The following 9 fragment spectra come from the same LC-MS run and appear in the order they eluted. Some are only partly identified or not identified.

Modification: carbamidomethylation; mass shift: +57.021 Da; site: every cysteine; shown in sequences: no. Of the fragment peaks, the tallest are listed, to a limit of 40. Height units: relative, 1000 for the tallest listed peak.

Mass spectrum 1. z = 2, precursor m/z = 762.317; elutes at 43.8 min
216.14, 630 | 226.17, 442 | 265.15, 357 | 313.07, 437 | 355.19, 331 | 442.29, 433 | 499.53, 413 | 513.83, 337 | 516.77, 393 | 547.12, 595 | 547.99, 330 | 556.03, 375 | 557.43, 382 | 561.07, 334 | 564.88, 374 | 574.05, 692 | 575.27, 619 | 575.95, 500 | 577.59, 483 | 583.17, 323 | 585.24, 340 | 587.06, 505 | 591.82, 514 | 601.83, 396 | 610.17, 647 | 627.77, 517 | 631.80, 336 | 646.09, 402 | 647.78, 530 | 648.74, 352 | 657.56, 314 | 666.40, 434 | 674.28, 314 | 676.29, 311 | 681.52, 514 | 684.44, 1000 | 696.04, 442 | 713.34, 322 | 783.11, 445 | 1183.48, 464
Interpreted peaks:
442.29: y4
684.44: y7 +GAN
513.83: y10++ +DNI
1183.48: b11
226.17: b2-H2O
216.14: a2
713.34: p-H3PO4++
Candidate peptides:
1. NESS[+79.9663]DNIGANTGHK (60%)
2. NES[+79.9663]SDNIGANTGHK (35%)
These differ only in where the modification sits.
Protein's organism: Saccharomyces cerevisiae

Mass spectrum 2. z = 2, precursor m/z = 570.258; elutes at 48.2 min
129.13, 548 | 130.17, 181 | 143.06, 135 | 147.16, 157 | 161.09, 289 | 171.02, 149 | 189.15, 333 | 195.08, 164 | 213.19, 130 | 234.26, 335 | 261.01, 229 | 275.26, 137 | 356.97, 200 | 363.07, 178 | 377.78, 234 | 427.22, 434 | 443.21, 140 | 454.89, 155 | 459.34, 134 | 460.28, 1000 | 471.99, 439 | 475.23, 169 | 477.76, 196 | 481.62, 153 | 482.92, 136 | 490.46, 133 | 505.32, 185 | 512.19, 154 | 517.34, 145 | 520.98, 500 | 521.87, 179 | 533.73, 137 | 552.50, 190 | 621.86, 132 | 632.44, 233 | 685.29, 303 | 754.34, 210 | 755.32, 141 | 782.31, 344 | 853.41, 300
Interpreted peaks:
147.16: y1 +K
234.26: y2 +S
363.07: y3 +E
460.28: y4 +P
685.29: y6 +PQ
189.15: b2 +ST
129.13: y1-H2O
443.21: y4-NH3
754.34: y7-H3PO4
377.78: y7-H3PO4++
853.41: y8-H3PO4
171.02: b2-H2O
161.09: a2
520.98: p-H3PO4++
Candidate peptides:
1. STVS[+79.9663]PQPESK (99%)
Molecular formula: C44H75N12O21P | Share of listed intensity explained: 48% | Backbone bonds with an ion: 6 of 9 | Protein's organism: Saccharomyces cerevisiae

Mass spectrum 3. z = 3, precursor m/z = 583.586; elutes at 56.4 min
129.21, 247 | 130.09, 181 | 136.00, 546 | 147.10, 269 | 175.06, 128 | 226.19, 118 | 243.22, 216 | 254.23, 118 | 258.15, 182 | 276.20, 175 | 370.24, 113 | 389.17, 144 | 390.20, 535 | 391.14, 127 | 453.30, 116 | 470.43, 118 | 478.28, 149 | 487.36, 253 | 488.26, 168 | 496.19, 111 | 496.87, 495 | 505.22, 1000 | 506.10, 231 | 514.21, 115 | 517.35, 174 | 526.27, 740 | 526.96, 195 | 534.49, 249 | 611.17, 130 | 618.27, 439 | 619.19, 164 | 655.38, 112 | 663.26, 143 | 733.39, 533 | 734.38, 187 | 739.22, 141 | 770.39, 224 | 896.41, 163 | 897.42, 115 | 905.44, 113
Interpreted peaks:
175.06: y1 +R
390.20: y4 +SGA
505.22: y5 +D
618.27: y6 +I
733.39: y7 +D
896.41: y8 +Y
243.22: b2 +KN
611.17: b5 +S[+79.9663]SN
739.22: b6 +Q
370.24: b6++
496.87: y9-H2O++
226.19: b2-NH3
517.35: b9-H3PO4++
136.00: Y immonium
391.14: y4 13C
506.10: y5 13C
619.19: y6 13C
734.38: y7 13C
897.42: y8 13C
Candidate peptides:
1. KNS[+79.9663]SNQNYDIDSGAR (60%)
2. KNSS[+79.9663]NQNYDIDSGAR (35%)
These differ only in where the modification sits.
Protein's organism: Saccharomyces cerevisiae

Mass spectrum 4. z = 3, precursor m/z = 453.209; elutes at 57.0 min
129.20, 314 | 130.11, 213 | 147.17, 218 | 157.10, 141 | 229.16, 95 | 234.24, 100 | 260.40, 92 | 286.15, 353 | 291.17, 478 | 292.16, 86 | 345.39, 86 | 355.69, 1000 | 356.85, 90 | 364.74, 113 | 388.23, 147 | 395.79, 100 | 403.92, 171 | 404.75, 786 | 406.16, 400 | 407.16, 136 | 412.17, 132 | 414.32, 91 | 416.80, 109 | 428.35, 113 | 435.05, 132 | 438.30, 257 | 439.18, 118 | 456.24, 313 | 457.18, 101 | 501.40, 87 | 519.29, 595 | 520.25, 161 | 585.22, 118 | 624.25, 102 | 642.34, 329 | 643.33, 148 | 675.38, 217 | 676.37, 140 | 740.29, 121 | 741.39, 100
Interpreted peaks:
147.17: y1 +K
234.24: y2 +S
291.17: y3 +G
406.16: y4 +D
519.29: y5 +L
260.40: y5++
675.38: y7 +GV
286.15: b2 +RE
740.29: b6
388.23: y4-H2O
456.24: b4-H3PO4
585.22: b5-H3PO4
642.34: b6-H3PO4
129.20: a1 or y1-H2O
407.16: y4 13C
457.18: b4-H3PO4 13C
520.25: y5 13C
643.33: b6-H3PO4 13C
Candidate peptides:
1. RES[+79.9663]TEGVLDGSK (70%)
2. REST[+79.9663]EGVLDGSK (30%)
These differ only in where the modification sits.
Protein's organism: Saccharomyces cerevisiae

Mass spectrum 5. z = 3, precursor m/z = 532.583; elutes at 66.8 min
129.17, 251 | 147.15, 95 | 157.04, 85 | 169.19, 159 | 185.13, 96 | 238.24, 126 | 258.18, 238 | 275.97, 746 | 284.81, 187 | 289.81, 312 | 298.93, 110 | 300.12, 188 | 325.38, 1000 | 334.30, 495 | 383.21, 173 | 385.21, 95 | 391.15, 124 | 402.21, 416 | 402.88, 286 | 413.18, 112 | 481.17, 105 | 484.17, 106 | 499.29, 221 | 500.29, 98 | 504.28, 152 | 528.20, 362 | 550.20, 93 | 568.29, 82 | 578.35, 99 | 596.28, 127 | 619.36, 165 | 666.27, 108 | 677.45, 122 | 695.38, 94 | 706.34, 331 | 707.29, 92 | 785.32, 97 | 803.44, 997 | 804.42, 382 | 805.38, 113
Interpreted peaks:
147.15: y1 +K
275.97: y2 +E
391.15: y3 +D
504.28: y4 +L
619.36: y5 +D
706.34: y6 +S
803.44: y7 +P
402.21: y7++
129.17: y1-H2O
258.18: y2-H2O
578.35: y11-H3PO4++
413.18: b4-NH3
499.29: b5-H3PO4
596.28: b6-H3PO4
695.38: b7-H3PO4
666.27: a6
707.29: y6 13C
804.42: y7 13C
Candidate peptides:
1. VKDSS[+79.9663]PVPSDLDEK (80%)
2. VKDS[+79.9663]SPVPSDLDEK (15%)
These differ only in where the modification sits.
Protein's organism: Saccharomyces cerevisiae

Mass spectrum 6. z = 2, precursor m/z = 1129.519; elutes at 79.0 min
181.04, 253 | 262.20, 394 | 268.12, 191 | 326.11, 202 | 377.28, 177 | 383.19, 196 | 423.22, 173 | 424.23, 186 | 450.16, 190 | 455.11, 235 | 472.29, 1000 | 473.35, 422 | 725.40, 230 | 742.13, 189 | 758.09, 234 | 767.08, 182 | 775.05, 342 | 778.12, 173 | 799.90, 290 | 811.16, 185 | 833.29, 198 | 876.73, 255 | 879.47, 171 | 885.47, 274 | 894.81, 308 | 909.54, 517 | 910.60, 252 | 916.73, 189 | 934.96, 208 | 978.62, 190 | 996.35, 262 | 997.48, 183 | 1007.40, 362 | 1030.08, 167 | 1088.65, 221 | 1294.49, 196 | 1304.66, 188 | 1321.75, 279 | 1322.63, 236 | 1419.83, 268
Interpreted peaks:
262.20: y2 +SR
472.29: y4 +PI
1007.40: y9
1322.63: y12 +NNS
1419.83: y13 +P
909.54: y9-H3PO4
1304.66: y12-H2O
1321.75: y13-H3PO4
767.08: y15-H3PO4++
1030.08: y21-H3PO4++
268.12: b3-H2O
725.40: b8 or y7-H3PO4
894.81: y17++ or y18-H3PO4++
473.35: y4 13C
910.60: y9-H3PO4 13C
Candidate peptides:
1. TSPSPTGPNPNNSPSPSS[+79.9663]PISR (55%)
2. TSPSPTGPNPNNSPS[+79.9663]PSSPISR (25%)
3. TSPSPTGPNPNNSPSPS[+79.9663]SPISR (10%)
These differ only in where the modification sits.
Protein's organism: Saccharomyces cerevisiae

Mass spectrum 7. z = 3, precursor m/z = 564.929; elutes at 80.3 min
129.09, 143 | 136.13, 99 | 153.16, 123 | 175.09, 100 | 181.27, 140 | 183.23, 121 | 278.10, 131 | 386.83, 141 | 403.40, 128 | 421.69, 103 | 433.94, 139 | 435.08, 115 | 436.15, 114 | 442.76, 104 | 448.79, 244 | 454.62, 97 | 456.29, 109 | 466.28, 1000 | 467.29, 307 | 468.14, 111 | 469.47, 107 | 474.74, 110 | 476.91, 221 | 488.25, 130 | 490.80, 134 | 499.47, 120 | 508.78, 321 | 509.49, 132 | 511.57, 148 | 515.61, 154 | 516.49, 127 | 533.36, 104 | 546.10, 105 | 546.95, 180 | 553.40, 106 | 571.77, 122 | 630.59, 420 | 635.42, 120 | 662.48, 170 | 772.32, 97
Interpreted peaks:
175.09: y1 +R
488.25: y4 +NAQ
635.42: y5 +F
772.32: y6 +H
386.83: y6++
508.78: y8++ +PM[+15.9949]
662.48: y11++ +PPL
466.28: b5-H3PO4
Candidate peptides:
1. TST[+79.9663]PPLPM[+15.9949]HFNAQR (60%)
2. TS[+79.9663]TPPLPM[+15.9949]HFNAQR (20%)
3. T[+79.9663]STPPLPM[+15.9949]HFNAQR (15%)
These differ only in where the modification sits.
Protein's organism: Saccharomyces cerevisiae

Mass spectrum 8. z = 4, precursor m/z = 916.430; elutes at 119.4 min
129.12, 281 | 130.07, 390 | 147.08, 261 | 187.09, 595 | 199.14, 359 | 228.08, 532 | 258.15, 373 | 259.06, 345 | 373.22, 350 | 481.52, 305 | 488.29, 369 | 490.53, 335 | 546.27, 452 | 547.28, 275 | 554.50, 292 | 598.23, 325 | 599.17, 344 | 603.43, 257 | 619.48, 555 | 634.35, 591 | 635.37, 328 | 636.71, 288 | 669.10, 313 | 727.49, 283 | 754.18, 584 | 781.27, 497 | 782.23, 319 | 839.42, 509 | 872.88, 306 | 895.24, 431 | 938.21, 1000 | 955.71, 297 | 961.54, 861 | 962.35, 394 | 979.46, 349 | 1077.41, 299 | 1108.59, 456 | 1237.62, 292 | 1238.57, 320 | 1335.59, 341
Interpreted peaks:
147.08: y1 +K
634.35: y5
961.54: y8 +PTE
481.52: y8++
754.18: y13++
938.21: y17++
781.27: b7
1077.41: b9 +S[+79.9663]E
1335.59: b11 +EE
129.12: y1-H2O
955.71: y25-H2O+++
979.46: b9-H3PO4
490.53: b9-H3PO4++
554.50: b10-H3PO4++
1237.62: b11-H3PO4
619.48: b11-H3PO4++
782.23: b7 13C
962.35: y8 13C
Candidate peptides:
1. HQASNNES[+79.9663]EEEIINLPTIGPPVHDPTEPDFQK (80%)
2. HQAS[+79.9663]NNESEEEIINLPTIGPPVHDPTEPDFQK (10%)
These differ only in where the modification sits.
Protein's organism: Saccharomyces cerevisiae

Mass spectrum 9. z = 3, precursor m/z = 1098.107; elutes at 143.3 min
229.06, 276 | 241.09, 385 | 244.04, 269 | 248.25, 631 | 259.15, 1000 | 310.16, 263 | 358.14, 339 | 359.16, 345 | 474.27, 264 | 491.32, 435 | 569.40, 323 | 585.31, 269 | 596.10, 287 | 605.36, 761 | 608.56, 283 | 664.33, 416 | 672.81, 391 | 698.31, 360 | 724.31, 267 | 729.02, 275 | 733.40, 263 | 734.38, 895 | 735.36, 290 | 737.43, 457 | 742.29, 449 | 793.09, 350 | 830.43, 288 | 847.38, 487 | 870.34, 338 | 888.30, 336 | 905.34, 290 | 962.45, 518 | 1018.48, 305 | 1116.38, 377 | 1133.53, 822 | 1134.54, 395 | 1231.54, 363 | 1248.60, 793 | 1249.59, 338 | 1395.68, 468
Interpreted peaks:
248.25: y2 +TK
491.32: y4 +NE
605.36: y5 +N
734.38: y6 +E
847.38: y7 +I
962.45: y8 +D
1133.53: y10 +GN
1248.60: y11 +D
1395.68: y12 +F
698.31: y12++
259.15: b3 +SGN
596.10: b6 +IS[+79.9663]G
1116.38: b10
474.27: y4-NH3
830.43: y7-NH3
742.29: b8-H3PO4
905.34: b9-H3PO4
1018.48: b10-H3PO4
735.36: y6 13C
1134.54: y10 13C
1249.59: y11 13C
Candidate peptides:
1. SGNIS[+79.9663]GDEYLS[+79.9663]QEEEVFDGNDIENNETK (75%)
2. S[+79.9663]GNISGDEYLS[+79.9663]QEEEVFDGNDIENNETK (20%)
These differ only in where the modification sits.
Protein's organism: Saccharomyces cerevisiae

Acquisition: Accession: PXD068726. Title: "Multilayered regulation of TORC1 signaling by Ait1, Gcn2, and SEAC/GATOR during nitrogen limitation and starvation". The sample is from Saccharomyces cerevisiae. Digestion protease: trypsin. Instrument of acquisition: Orbitrap Fusion Lumos. The fragment scans are low resolution (about ±0.5 m/z).